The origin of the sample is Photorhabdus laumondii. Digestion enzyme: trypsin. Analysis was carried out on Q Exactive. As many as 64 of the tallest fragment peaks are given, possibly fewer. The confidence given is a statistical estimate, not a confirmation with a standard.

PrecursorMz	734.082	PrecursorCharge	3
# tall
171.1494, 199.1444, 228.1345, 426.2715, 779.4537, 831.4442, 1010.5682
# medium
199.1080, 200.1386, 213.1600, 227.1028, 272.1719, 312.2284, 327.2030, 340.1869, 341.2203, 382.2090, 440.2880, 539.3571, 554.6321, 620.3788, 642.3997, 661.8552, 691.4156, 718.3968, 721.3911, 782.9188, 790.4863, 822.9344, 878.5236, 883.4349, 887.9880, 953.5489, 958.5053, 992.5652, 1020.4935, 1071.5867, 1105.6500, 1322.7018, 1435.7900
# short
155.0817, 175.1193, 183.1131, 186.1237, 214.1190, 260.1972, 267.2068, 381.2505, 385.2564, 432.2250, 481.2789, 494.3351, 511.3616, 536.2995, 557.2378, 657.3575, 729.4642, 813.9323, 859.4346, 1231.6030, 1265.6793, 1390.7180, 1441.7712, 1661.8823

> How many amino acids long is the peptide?
The peptide has 20 residues.

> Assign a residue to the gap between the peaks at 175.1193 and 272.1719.
Gap 97.0526: proline (P), residue mass 97.0528.

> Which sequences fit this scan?
1. VVLNIPELGC(cam)LNVHGSLLPR (99%)

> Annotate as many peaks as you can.
831.4442 is y15++, 228.1345 is internal-LN, 199.1444 is b2, 779.4537 is y7, 171.1494 is a2, 426.2715 is b4, 227.1028 is internal-PE, 642.3997 is y6, 718.3968 is y13++, 327.2030 is internal-VLN, 272.1719 is y2, 992.5652 is y9, 200.1386 is internal-LN-CO, 539.3571 is b5, 312.2284 is b3, 661.8552 is y12++, 340.1869 is internal-IPE, 822.9344 is y15-NH3++, 1105.6500 is y10, 440.2880 is internal-VLNI, 341.2203 is internal-LNI, 199.1080 is internal-PE-CO, 887.9880 is y16++, 782.9188 is y14++, 1435.7900 is y13, 213.1600 is internal-VL, 1661.8823 is y15, 214.1190 is internal-NV, 385.2564 is y3, 186.1237 is internal-NV-CO, 1265.6793 is y11, 511.3616 is a5, 175.1193 is y1, 557.2378 is internal-PELGC(cam)